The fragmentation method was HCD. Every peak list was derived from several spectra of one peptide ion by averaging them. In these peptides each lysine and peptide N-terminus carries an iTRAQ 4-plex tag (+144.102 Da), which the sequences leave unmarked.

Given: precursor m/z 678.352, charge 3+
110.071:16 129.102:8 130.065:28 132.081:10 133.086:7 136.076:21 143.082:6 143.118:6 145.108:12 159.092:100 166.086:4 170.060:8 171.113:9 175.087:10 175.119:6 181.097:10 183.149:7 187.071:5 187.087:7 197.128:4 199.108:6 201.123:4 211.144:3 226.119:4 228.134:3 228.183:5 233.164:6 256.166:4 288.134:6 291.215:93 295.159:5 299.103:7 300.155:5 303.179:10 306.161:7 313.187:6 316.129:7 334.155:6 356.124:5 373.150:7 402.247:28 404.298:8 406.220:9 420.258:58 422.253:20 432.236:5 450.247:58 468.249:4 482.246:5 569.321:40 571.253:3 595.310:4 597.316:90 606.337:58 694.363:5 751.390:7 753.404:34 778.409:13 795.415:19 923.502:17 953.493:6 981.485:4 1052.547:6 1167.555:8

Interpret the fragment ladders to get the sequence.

The 3+ precursor ion, m/z 678.352, has neutral mass 2032.034 Da.

y series, read from the C-terminus, beginning at water plus a proton (19.018):
y1 291.215: +272.197 = K(+144.10)
y2 420.258: +129.043 = E
y3 606.337: +186.079 = W
y4 753.404: +147.067 = F
y6 923.502: +170.098 = a mass that would fit A + V, or G + L/I
y7 1052.547: +129.045 = E
How far from the last y ion to MH+? 980.49 = an open gap

b series from the N-terminal end, starting value H+ (1.007):
b2 303.179: +302.172 = a mass that would fit A + S, or G + T, after taking off the terminal +144.10
b3 450.247: +147.068 = F
b4 597.316: +147.069 = F
b5 694.363: +97.047 = P
b6 795.415: +101.052 = T
b ion 1167.555: +372.140 = maybe W + W

Given the precursor mass, the b ion at 795.415 and the y ion at 1052.547 break bonds that are 186.09 apart: W
Given the precursor mass, the b ion at 1167.555 and the y ion at 923.502 break bonds that are 57.01 apart: G
Given the precursor mass, the b ion at 1167.555 and the y ion at 753.404 break bonds that are 113.09 apart: L/I

So far the sequence reads (302.172 Da)FFPTWEGLFWEK, with masses in place of the unread parts. Mass does not tell L from I, so L stands for either.

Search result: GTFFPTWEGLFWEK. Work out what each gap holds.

Gap 302.172 -> (itraq4)-GT (302.171)
Total: 2032.034 Da calculated, 2032.034 Da from the precursor.

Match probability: 0.99
Peaks accounted for:
291.215,y(1) +K
420.258,y(2) +E
606.337,y(3) +W
753.404,y(4) +F
923.502,y(6) +GL
1052.547,y(7) +E
303.179,b(2) +GT
450.247,b(3) +F
597.316,b(4) +F
694.363,b(5) +P
795.415,b(6) +T
1167.555,b(9) +WEG
402.247,y(2)-18
295.159,y(3)-17(2+)
432.236,b(3)-18
422.253,a(3)
569.321,a(4)
143.118,int. GL-28
171.113,int. GL
181.097,int. PT-18
187.071,int. EG
199.108,int. PT
288.134,int. TW
300.155,int. EGL
306.161,int. FW-28
316.129,int. WE
334.155,int. FW
373.150,int. WEG
571.253,int. PTWEG
159.092,imm. W
145.108,intact tag